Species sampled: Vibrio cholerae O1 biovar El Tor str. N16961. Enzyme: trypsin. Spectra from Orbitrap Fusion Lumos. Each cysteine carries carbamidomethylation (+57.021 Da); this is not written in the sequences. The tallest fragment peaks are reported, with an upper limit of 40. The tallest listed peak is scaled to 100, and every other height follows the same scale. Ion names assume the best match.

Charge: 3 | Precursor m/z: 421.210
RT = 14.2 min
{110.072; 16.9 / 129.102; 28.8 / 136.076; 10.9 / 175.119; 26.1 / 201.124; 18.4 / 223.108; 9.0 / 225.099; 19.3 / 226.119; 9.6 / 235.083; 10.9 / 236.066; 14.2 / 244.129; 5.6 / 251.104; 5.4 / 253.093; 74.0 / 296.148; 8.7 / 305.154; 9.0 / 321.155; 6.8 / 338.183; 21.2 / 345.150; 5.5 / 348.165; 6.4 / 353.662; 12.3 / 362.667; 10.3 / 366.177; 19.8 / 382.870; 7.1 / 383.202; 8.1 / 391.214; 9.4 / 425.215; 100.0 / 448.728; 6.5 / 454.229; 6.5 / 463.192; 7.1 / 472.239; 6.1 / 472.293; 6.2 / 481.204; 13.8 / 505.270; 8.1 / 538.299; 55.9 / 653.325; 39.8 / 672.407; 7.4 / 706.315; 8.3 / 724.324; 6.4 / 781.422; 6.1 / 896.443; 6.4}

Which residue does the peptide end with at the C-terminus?
Residue: arginine (R).

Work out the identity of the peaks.
425.22 (y3) | 253.09 (b2) | 538.30 (y4) | 653.33 (y5) | 175.12 (y1) | 338.18 (y2) | 366.18 (b3) | 225.10 (a2) | 201.12 (int(LS)) | 110.07 (imm H) | 481.20 (b4) | 353.66 (b6-H2O²⁺) | 235.08 (b2-H2O) | 136.08 (imm Y) | 362.67 (b6²⁺) | 391.21 (y6²⁺) | 223.11 (int(SY-CO)) | 305.15 (b5²⁺) | 296.15 (b5-H2O²⁺) | 706.32 (b6-H2O) | 505.27 (y8²⁺) | 383.20 (y9³⁺+i) | 382.87 (y9³⁺) | 463.19 (b4-H2O) | 321.16 (y2-NH3) | 448.73 (y7²⁺) | 896.44 (y7) | 348.17 (b3-H2O) | 724.32 (b6) | 472.24 (int(LDKD)) | 781.42 (y6) | 244.13 (int(DK)) | 251.10 (int(SY))

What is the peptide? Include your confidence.
DHLDKDLSYR [0.99]